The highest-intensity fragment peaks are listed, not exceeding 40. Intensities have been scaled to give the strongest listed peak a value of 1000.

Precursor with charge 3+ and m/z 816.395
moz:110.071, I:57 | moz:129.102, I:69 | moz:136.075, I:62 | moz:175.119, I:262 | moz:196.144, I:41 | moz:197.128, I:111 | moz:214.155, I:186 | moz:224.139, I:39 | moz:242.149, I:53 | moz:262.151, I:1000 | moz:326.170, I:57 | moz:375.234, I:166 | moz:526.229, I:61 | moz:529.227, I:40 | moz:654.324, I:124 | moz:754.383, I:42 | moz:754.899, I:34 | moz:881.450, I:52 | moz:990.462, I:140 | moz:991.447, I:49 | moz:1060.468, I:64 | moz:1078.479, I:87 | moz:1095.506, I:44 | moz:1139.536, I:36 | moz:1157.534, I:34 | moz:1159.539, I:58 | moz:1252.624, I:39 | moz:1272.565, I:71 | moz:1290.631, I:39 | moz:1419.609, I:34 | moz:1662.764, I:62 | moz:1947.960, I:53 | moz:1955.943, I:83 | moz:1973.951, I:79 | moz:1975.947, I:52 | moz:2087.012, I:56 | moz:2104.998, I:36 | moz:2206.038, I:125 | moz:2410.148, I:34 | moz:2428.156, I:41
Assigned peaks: 175.12 (y1+); 262.15 (y2+); 375.23 (y3+); 526.23 (y4+); 654.32 (y5+); 881.45 (y7+); 1139.54 (y9+); 1252.62 (y10+); 1975.95 (y17+); 2105.00 (y18+); 2206.04 (y19+); 242.15 (b2+); 224.14 (b2-H2O+); 326.17 (b3-NH3+); 991.45 (b9-H2O+); 1078.48 (b10-H2O+); 1290.63 (b12-H2O+); 1662.76 (b15-H2O+); 214.16 (a2+); 110.07 (H immonium)
Interpretation: QLTEEDGVHSVIEENIKC(triox)ISR (high, 90%)
Modifications: trioxidation on C18 | Backbone bonds with an ion: 11 of 20 | Source protein: Acetyl-CoA carboxylase 1 (ACACA, Q13085) | Location: 2277-2297 | Precursor neutral mass: 2446.163 Da | Stretches of unproven order: Q1-L2, E5-V11, N15-I16

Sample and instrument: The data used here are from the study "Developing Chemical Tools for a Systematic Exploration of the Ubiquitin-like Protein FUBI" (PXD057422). Taxonomy: Homo sapiens. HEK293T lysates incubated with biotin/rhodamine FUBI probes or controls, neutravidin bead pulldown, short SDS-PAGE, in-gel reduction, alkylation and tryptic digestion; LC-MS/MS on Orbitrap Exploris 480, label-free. The sample: strain: HEK293T; material: cell lysate pulldown; extract: neutravidin affinity pulldown. Protein digestion was performed with trypsin. Acquisition instrument: Orbitrap Exploris 480. Charge deconvolution was applied to those fragments whose charge was readable.